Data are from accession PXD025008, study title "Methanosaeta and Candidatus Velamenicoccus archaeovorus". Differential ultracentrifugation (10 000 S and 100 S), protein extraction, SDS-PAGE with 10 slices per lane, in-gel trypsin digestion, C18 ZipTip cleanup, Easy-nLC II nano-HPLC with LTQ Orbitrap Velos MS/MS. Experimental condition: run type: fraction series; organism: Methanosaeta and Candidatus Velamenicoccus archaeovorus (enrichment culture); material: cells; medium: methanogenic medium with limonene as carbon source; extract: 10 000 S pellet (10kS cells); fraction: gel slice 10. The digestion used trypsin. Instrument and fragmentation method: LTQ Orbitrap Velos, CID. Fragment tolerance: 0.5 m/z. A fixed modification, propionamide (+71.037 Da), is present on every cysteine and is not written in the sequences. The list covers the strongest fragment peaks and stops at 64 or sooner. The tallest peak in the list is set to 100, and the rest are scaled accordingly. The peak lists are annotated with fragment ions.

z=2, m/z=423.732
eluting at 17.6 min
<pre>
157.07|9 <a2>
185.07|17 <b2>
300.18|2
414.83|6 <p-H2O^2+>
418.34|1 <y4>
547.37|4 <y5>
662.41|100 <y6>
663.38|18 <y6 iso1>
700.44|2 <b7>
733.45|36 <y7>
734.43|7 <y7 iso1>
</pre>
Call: IADETGIK (very strong)
Modifications: none
Formula: C36H63N9O14
Theoretical neutral mass: 845.4494 Da
Matched intensity: 99%
Cleavages seen: 5 of 7